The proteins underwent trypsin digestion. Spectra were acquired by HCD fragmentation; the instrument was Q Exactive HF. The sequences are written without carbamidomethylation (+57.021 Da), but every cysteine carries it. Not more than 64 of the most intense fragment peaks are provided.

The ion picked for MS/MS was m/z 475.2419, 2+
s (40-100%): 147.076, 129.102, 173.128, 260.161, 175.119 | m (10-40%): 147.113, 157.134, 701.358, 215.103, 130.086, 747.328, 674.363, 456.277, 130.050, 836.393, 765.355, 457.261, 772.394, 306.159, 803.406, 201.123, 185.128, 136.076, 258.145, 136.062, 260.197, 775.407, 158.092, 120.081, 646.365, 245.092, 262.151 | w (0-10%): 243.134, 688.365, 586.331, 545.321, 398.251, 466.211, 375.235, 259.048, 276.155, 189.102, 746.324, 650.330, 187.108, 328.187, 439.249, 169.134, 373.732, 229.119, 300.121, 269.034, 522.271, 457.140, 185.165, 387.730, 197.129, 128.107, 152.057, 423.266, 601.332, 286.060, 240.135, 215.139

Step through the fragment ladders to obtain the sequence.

The precursor has m/z 475.2419 and charge 2+, which gives a neutral mass of 948.469 Da.

y ions in order from the C-terminus, measured from water plus a proton (19.018):
y1 175.119: +156.101 = R
y2 262.151: +87.032 = S
y3 375.235: +113.084 = L/I
y4 522.271: +147.036 = M(+15.99)
y5 650.330: +128.059 = Q
y6 765.355: +115.025 = D
y7 836.393: +71.038 = A
Beyond the last y ion, up to the whole peptide (MH+): 113.08 = L/I

The matched sequence, LADQM(+15.99)ISR, has a theoretical mass of 948.470 Da. Note that the steps do not separate L from I.

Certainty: near certain, 99%
Peak annotations:
ion	m/z
y1	175.119
a2	157.134
y6-64	701.358
y7	836.393
y6	765.355
y7-64	772.394
b2	185.128
y1-17	158.092
y2	262.151
y5-64	586.331
y3	375.235
y5	650.330
y4	522.271